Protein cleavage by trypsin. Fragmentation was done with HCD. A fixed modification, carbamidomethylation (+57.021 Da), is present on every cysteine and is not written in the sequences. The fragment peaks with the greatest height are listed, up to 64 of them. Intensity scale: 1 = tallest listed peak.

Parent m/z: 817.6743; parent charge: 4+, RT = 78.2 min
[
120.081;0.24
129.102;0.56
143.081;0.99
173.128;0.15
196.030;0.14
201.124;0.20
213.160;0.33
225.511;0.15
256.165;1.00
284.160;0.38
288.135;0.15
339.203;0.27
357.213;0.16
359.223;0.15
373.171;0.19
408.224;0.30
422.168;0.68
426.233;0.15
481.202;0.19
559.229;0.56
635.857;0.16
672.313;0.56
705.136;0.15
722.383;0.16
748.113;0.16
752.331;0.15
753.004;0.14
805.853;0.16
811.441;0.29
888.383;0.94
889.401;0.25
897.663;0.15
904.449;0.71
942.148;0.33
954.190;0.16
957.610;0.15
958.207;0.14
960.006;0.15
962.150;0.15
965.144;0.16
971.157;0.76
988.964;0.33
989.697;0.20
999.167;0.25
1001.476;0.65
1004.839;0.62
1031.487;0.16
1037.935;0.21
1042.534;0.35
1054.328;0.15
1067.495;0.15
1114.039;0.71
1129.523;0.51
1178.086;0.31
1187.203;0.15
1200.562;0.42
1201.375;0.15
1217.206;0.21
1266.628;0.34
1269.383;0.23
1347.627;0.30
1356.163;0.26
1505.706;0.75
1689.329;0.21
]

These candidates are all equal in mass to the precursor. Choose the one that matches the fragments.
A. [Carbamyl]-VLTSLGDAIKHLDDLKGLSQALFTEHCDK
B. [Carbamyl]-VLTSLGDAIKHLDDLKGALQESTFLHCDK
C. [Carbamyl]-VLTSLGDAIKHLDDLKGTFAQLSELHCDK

Answer: C

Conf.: 99%
Peaks accounted for: immonium F (120.081) | y1-H2O (129.102) | b1 (143.081) | internal-SL-CO (173.128) | internal-SL (201.124) | b2 (256.165) | b3-H2O (339.203) | b3 (357.213) | internal-SLGD (373.171) | y3 (422.168) | b4-H2O (426.233) | internal-HLDD (481.202) | y4 (559.229) | y5 (672.313) | y7 (888.383) | y24(3+) (904.449) | y25(3+) (942.148) | y26(3+) (971.157) | y17(2+) (988.964) | y8 (1001.476) | y27(3+) (1004.839) | y28(3+) (1042.534) | y19(2+) (1114.039) | y9 (1129.523) | y20(2+) (1178.086) | y10 (1200.562) | y11 (1347.627) | y24(2+) (1356.163) | y13 (1505.706)